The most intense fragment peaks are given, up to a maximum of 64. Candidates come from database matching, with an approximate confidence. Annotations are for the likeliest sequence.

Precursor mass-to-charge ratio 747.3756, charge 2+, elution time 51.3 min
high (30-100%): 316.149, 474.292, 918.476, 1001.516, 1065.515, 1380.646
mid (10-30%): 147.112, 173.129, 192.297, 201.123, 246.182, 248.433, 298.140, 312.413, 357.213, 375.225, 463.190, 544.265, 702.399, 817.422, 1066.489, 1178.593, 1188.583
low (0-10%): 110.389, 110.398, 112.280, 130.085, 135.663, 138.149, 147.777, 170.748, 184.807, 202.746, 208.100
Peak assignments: 130.085 -> y1-NH3; 147.112 -> y1; 173.129 -> a2; 201.123 -> b2; 246.182 -> y2; 298.140 -> b3-H2O; 316.149 -> b3; 357.213 -> y3-H2O; 375.225 -> y3; 474.292 -> y4; 702.399 -> y6; 817.422 -> y7; 918.476 -> y8; 1001.516 -> y9-CH4SO; 1065.515 -> y9; 1178.593 -> y10; 1380.646 -> y12
Top candidate: ISDIM(+15.99)TDDIVEVK
ID confidence: confident, 99%
Chemical formula: C63H108N14O25S; Error: +2.4 ppm; Intensity explained: 74%; Bonds covered: 11 of 12; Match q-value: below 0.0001; Observed mass: 1492.737 Da; Order taken from the database: D8-I9

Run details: The material is from Staphylococcus aureus. Enzymatic digestion was performed using trypsin. Instrument = Orbitrap Fusion Lumos.